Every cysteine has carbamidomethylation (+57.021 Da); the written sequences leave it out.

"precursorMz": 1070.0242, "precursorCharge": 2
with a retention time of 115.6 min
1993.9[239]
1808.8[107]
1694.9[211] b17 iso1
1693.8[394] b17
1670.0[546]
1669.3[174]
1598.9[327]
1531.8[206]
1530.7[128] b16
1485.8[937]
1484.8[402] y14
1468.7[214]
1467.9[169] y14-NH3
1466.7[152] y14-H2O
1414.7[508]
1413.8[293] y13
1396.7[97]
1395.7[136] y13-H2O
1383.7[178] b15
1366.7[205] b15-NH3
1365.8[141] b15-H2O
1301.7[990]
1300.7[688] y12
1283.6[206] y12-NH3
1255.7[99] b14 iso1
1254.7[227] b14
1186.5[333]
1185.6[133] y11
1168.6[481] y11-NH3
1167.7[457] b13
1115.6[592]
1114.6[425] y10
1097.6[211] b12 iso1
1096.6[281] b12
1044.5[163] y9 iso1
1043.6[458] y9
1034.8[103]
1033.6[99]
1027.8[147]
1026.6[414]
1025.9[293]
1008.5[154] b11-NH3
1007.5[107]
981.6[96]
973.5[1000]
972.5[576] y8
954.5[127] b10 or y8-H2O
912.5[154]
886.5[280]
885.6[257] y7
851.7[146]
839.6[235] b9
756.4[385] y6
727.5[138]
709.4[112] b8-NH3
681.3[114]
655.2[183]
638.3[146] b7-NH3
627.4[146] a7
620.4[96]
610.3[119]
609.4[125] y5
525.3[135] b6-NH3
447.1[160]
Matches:
  GENAVAIAIDAAASEFYNGQK 99%
Modifications: none
Calculated mass: 2138.0280 Da
Precursor error: +2.7 ppm
Intensity explained: 49%
Cleavages seen: 11 of 20
Source protein: Enolase (eno, Q601S2)
Location: 241-261
Taxon: Mesomycoplasma hyopneumoniae
Neutral mass: 2138.034 Da

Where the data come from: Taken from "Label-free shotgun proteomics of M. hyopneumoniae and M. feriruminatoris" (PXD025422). The study covers Mesomycoplasma hyopneumoniae 232 and Mycoplasma feriruminatoris. Sample details: strain: 232; material: cells; medium: Hayflick medium without glucose with 0.5% sodium pyruvate; time: 48 h growth. Proteins were digested with trypsin. Fragment spectra were generated by CID and measured on LTQ Orbitrap Velos. Fragments were measured at unit resolution, so match them within 0.5 m/z.